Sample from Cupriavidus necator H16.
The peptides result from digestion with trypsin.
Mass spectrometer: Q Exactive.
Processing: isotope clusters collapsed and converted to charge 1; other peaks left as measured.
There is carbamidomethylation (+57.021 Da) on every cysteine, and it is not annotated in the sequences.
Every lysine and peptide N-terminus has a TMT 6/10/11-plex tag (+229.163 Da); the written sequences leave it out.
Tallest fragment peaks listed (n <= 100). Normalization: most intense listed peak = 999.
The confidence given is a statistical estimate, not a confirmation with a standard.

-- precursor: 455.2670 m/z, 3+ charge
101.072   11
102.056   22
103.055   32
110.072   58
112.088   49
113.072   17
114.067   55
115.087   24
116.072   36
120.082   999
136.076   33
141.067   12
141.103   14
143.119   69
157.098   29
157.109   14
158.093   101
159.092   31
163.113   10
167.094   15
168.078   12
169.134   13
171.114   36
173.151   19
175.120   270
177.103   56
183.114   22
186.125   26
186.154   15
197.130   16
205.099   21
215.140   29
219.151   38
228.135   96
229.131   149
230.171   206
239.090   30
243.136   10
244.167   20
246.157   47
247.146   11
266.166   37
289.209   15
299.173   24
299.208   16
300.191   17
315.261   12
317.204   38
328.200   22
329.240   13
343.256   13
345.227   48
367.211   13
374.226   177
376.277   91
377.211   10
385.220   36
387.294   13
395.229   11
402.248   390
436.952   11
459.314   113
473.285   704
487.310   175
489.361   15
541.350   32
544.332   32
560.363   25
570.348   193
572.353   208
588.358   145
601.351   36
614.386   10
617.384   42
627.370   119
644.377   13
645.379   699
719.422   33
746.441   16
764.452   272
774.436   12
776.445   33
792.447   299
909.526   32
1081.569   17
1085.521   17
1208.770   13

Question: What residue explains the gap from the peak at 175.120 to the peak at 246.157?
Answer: The distance between the peaks is 71.037, which fits the residue mass of alanine (A), 71.037.

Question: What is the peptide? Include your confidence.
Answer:
- SGLTGFVAGVAR - 99%

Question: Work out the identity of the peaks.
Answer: [(175.12, "y1"), (246.16, "y2"), (345.23, "y3"), (402.25, "y4"), (473.29, "y5"), (572.35, "y6"), (719.42, "y7"), (776.45, "y8"), (317.20, "b1"), (374.23, "b2"), (487.31, "b3"), (588.36, "b4"), (645.38, "b5"), (792.45, "b6"), (157.11, "y1-H2O"), (158.09, "y1-NH3"), (229.13, "y2-NH3"), (328.20, "y3-NH3"), (385.22, "y4-NH3"), (570.35, "b4-H2O"), (627.37, "b5-H2O"), (774.44, "b6-H2O"), (289.21, "a1"), (459.31, "a3"), (560.36, "a4"), (617.38, "a5"), (764.45, "a6"), (143.12, "internal GL-CO"), (157.10, "internal GV"), (171.11, "internal GL"), (177.10, "internal GF-CO"), (197.13, "internal LT-H2O"), (205.10, "internal GF"), (215.14, "internal LT"), (219.15, "internal FV-CO"), (228.14, "internal VAG"), (247.15, "internal FV"), (299.17, "internal AGVA"), (112.09, "Imm-R-NH3"), (120.08, "Imm-F"), (230.17, "tag ion")]